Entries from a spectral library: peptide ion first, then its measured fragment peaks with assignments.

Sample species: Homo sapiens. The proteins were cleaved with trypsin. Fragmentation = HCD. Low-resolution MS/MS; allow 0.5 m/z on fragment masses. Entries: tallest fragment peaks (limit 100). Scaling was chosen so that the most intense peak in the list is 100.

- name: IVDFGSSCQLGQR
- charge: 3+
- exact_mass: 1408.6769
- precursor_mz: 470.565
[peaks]
    201.16 2.89
    205.10 5.33
    210.14 3.47
    213.17 19.02 b2+
    214.18 6.37
    215.19 9.37
    217.13 3.22
    225.21 6.08
    226.10 5.07
    227.16 2.64
    232.08 7.80
    235.13 45.02
    236.09 2.67
    242.16 3.85
    243.12 3.34
    251.10 19.71
    252.13 3.73
    260.09 5.87
    263.18 17.30
    267.11 3.45
    268.12 4.38
    269.15 3.97
    274.20 24.58
    278.12 3.40
    279.20 14.66
    280.13 6.71
    283.16 5.82
    284.16 3.22
    286.27 4.68
    292.20 9.48
    296.20 6.16
    297.11 2.99
    299.15 2.91
    303.20 6.75 y2+
    311.19 3.64
    316.15 2.95
    319.19 4.13
    320.20 11.30
    321.16 3.43
    325.18 7.85
    326.18 8.14
    328.20 16.60 b3+
    342.20 2.84
    343.26 9.08 y3-NH3+
    360.24 100.00 y3+
    361.24 13.46 y3+ iso1
    362.14 5.12
    371.18 2.88
    379.19 4.40
    385.27 4.97
    389.16 5.99
    397.18 3.60
    403.24 17.59
    407.21 15.25
    408.17 2.88
    413.21 5.01
    417.14 5.26
    419.21 3.89
    427.31 2.83
    434.24 2.88
    447.25 7.67
    452.60 2.73
    453.28 4.07
    456.29 3.51
    461.87 14.78
    473.34 61.96 y4+
    474.22 13.64 y4+ iso1
    475.19 5.60
    476.19 5.16
    488.21 4.14
    502.30 3.75
    504.35 3.44
    514.30 2.65 b5-H2O+
    516.34 23.67
    520.27 3.79
    583.34 5.79
    584.33 23.27 y5-NH3+
    585.35 7.35 y5-NH3+ iso1
    601.37 28.32 y5+
    602.06 2.74
    602.46 4.39
    627.34 10.31
    629.40 3.19
    644.42 22.69
    670.35 6.38
    687.27 6.96
    688.37 5.31
    704.47 16.33 y6+
    705.38 4.22 y6+ iso1
    725.35 2.63
    774.45 4.06
    791.46 13.44 y7+
    792.43 4.21 y7+ iso1
    825.41 2.66
    826.49 18.08
    843.47 4.48
    878.48 3.78 y8+
    918.45 4.12
    935.52 20.84 y9+
    936.44 6.93 y9+ iso1
Certainty: 0.99